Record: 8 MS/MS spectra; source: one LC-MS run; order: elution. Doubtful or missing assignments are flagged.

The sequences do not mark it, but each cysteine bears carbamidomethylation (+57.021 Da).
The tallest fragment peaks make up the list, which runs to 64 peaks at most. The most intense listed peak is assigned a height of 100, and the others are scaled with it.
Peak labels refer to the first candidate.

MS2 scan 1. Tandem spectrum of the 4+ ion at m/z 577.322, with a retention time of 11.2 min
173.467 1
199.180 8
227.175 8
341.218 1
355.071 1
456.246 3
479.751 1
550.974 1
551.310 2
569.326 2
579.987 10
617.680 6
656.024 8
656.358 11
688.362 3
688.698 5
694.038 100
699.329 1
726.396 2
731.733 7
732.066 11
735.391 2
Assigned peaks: 550.974 y14+++, 579.987 y15+++, 617.680 y16+++, 656.024 y17+++, 694.038 y18+++, 731.733 y19+++, 227.175 b2+, 341.218 b3+, 456.246 b4+, 569.326 b5+, 656.358 b6+, 199.180 a2+, 551.310 y14+++ M+1, 732.066 y19+++ M+1
Peptide: LLNDISTALRNPNIQRQPSR
Est. probability: 90%
Alternative assignments: none

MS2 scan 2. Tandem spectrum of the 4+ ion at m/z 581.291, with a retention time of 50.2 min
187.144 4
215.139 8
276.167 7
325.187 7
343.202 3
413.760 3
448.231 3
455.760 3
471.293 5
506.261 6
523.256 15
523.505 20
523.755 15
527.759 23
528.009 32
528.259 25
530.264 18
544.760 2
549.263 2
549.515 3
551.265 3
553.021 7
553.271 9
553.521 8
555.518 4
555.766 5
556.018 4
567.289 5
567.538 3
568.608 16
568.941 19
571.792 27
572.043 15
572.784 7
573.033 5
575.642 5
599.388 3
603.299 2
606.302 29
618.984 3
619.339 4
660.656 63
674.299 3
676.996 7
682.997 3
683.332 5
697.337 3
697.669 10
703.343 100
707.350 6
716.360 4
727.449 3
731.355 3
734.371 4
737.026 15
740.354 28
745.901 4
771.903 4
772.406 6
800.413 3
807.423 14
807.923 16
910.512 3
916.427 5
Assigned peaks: 276.167 y2+, 530.264 y14+++, 568.608 y15+++, 606.302 y16+++, 660.656 y17+++, 703.343 y18+++, 527.759 y18++++, 737.026 y19+++, 553.021 y19++++, 215.139 b2+, 343.202 b3+, 506.261 b4+, 619.339 b5+, 734.371 b6+, 682.997 b18+++, 325.187 b3-H2O+, 716.360 b6-H2O+, 187.144 a2+, 528.009 y18++++ M+1, 528.259 y18++++ M+2, 553.271 y19++++ M+1, 553.521 y19++++ M+2, 568.941 y15+++ M+1, 683.332 b18+++ M+1
Peptide: LTQYIDGQGRPRTSQSEETR
Est. probability: 90%
Alternative assignments: none

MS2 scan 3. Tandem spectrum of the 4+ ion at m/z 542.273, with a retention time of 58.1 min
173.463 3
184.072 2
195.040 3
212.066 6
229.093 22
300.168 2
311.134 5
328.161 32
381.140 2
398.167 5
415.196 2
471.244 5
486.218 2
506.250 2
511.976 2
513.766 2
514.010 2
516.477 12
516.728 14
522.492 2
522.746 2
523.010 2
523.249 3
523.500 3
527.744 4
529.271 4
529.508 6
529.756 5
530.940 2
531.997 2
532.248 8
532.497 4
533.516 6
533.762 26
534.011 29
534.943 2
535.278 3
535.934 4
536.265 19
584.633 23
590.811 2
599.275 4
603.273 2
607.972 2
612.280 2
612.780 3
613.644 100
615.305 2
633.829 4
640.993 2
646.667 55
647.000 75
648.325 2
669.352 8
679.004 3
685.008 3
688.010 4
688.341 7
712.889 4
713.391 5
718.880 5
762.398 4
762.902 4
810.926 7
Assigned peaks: 633.829 y11++, 669.352 y12++, 718.880 y13++, 762.398 y14++, 810.926 y15++, 584.633 y16+++, 613.644 y17+++, 646.667 y18+++, 513.766 y19++++, 229.093 b2+, 328.161 b3+, 415.196 b4+, 212.066 b2-NH3+, 311.134 b3-NH3+, 398.167 b4-NH3+, 300.168 a3+, 647.000 y18+++ M+1, 762.902 y14++ M+1
Peptide: NNVSMPSVASHTRGPEQQVK
Est. probability: 90%
Alternative assignments: none

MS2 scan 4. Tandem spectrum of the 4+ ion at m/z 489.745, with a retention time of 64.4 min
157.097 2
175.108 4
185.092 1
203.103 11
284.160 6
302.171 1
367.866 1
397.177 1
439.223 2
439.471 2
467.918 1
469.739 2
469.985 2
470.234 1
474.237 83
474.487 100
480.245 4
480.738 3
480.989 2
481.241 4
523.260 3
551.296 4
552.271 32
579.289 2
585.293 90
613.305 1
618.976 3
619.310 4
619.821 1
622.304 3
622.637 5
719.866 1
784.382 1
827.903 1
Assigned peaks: 551.296 y9++, 367.866 y9+++, 619.821 y10++, 719.866 y12++, 480.245 y12+++, 784.382 y13++, 523.260 y13+++, 827.903 y14++, 552.271 y14+++, 585.293 y15+++, 439.223 y15++++, 618.976 y16+++, 203.103 b2+, 302.171 b3+, 185.092 b2-H2O+, 284.160 b3-H2O+, 175.108 a2+, 613.305 internal-PLLCE, 439.471 y15++++ M+1, 619.310 y16+++ M+1
Peptide: TTVSEAEHPLLCEGTRR
Est. probability: 90%
Alternative assignments: none

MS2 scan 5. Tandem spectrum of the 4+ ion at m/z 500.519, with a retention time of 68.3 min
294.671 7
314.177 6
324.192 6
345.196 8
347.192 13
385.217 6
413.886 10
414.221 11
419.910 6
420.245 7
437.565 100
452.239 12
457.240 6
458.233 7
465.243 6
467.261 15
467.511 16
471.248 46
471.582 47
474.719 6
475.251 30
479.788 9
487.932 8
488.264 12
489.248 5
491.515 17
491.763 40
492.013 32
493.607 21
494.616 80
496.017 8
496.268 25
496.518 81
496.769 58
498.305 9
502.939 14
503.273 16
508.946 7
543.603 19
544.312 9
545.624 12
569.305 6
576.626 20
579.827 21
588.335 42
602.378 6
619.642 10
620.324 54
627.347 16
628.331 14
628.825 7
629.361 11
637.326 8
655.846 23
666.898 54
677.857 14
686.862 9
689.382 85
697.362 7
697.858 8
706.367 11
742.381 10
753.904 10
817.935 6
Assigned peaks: 347.192 y3+, 475.251 y4+, 588.335 y5+, 294.671 y5++, 689.382 y6+, 345.196 y6++, 637.326 y11++, 686.862 y12++, 385.217 b3+, 498.305 b4+, 627.347 b5+, 314.177 b5++, 620.324 b10++, 413.886 b10+++, 655.846 b11++, 437.565 b11+++, 706.367 b12++, 471.248 b12+++, 508.946 b13+++, 457.240 y4-H2O+, 677.857 y12-H2O++, 742.381 y13-H2O++, 697.362 b12-H2O++, 697.858 b12-NH3++, 753.904 b13-H2O++, 817.935 b14-H2O++, 496.017 prec-H2O++++, 496.268 prec-NH3++++, 414.221 b10+++ M+1, 471.582 b12+++ M+1
Peptide: DRLIEVERNNATLQAEK
Est. probability: 99%
Alternative assignments: none

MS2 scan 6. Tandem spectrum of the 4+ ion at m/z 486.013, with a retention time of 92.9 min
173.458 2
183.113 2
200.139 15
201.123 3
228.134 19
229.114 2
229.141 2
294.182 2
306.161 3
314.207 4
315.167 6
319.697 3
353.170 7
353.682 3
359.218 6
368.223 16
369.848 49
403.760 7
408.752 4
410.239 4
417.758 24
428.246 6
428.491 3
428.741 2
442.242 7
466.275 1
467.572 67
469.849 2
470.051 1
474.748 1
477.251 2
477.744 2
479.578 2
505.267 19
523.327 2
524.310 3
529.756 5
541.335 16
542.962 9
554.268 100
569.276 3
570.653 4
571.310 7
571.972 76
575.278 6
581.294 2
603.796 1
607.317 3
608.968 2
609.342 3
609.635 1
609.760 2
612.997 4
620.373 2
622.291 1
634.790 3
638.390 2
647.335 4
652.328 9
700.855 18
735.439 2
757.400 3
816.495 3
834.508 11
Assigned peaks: 554.268 y10++, 369.848 y10+++, 652.328 y12++, 700.855 y13++, 467.572 y13+++, 757.400 y14++, 505.267 y14+++, 542.962 y15+++, 571.972 y16+++, 228.134 b2+, 315.167 b3+, 428.246 b4+, 541.335 b5+, 638.390 b6+, 735.439 b7+, 834.508 b8+, 410.239 b4-H2O+, 523.327 b5-H2O+, 524.310 b5-NH3+, 620.373 b6-H2O+, 816.495 b8-H2O+, 200.139 a2+, 183.113 internal-LS-H2O, 201.123 internal-LS, 294.182 internal-PPV, 314.207 internal-LSL
Peptide: NLSLLPPVPEDRGPGHSR
Est. probability: 90%
Alternative assignments: none

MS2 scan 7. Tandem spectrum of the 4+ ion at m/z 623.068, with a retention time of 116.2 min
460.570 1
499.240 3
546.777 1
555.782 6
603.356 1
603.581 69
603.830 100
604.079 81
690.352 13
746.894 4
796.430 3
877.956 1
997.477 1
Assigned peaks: 690.352 y13++, 460.570 y13+++, 746.894 y14++, 796.430 y15++, 877.956 y16++, 997.477 b8+, 499.240 b8++, 555.782 b9++, 546.777 b9-H2O++
Peptide: SREQFSYVLPTVHSLEPSMGPK
Est. probability: 60%
Alternative assignments: something unlisted, probability 40%

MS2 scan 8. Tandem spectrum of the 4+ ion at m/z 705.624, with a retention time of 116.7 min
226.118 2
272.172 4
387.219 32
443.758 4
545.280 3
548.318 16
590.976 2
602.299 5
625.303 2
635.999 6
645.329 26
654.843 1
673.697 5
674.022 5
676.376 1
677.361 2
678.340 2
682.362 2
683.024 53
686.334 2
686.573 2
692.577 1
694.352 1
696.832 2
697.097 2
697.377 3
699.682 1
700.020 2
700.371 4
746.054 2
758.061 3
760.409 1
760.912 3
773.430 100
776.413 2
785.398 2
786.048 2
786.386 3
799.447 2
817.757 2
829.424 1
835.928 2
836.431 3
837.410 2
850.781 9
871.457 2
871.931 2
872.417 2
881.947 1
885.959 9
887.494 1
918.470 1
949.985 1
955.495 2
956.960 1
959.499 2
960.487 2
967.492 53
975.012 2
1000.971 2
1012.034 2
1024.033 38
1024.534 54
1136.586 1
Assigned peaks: 548.318 y4+, 676.376 y5+, 773.430 y6+, 387.219 y6++, 443.758 y7++, 746.054 y18+++, 959.499 b8+, 885.959 b15++, 590.976 b15+++, 967.492 b16++, 645.329 b16+++, 1024.033 b17++, 683.024 b17+++, 1136.586 b19++, 758.061 b19+++, 226.118 internal-PQ, 545.280 internal-QRYP, 1024.534 b17++ M+1
Peptide: VISQRYPDIRIEGENYLPQPIYR
Est. probability: 90%
Alternative assignments: none

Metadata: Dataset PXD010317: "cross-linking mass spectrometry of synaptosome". Organism: Mus musculus. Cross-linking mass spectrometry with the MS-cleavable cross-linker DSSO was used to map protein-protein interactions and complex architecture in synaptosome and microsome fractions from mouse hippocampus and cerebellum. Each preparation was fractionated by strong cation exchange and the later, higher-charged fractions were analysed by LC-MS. Sample details: run type: fraction series; strain: C57BL/6; material: hippocampus; extract: synaptosome fraction; treatment: DSSO cross-linking; fraction: SCX fraction 18. The digestion used trypsin. Measured on LTQ Orbitrap Elite (CID).